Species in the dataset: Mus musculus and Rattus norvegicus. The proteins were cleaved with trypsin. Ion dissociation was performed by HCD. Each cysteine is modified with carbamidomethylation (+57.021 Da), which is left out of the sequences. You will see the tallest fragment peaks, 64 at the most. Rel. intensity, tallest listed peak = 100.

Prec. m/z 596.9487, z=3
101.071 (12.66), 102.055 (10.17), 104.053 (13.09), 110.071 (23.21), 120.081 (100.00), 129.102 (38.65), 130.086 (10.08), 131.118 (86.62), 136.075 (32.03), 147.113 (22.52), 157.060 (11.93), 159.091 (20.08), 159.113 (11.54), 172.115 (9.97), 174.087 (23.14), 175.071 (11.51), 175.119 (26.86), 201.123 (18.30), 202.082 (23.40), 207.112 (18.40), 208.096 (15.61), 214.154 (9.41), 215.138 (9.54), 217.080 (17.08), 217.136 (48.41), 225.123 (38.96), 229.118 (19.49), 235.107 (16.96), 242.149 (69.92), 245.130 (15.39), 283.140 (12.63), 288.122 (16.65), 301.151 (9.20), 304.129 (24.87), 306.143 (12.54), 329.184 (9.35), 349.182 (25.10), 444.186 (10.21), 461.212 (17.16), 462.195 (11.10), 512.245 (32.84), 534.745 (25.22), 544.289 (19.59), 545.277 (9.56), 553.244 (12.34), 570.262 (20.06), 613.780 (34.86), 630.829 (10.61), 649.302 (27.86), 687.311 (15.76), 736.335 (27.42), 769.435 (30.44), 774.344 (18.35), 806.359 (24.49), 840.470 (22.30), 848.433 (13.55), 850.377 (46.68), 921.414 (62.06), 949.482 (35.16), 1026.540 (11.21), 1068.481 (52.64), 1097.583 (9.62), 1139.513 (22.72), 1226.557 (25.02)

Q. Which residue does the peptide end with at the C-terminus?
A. Arginine (R)

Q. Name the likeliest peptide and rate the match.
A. LQSSFSAFANSHYSSR
How sure: almost certain

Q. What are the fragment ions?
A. 101.071 -> imm. Q | 110.071 -> imm. H | 120.081 -> imm. F | 136.075 -> imm. Y | 157.060 -> internal SS-H2O | 174.087 -> internal NS-CO | 175.071 -> internal SS | 175.119 -> y1 | 202.082 -> internal NS | 207.112 -> internal SF-CO | 214.154 -> a2 | 225.123 -> b2-NH3 | 235.107 -> internal SF | 242.149 -> b2 | 306.143 -> internal FSA | 329.184 -> b3 | 349.182 -> y3 | 461.212 -> y8++ | 512.245 -> y4 | 534.745 -> y9++ | 570.262 -> y10++ | 613.780 -> y11++ | 649.302 -> y5 | 687.311 -> y12++ | 736.335 -> y6 | 774.344 -> y14++ | 850.377 -> y7 | 921.414 -> y8 | 1068.481 -> y9 | 1139.513 -> y10 | 1226.557 -> y11

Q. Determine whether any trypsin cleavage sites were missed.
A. None present.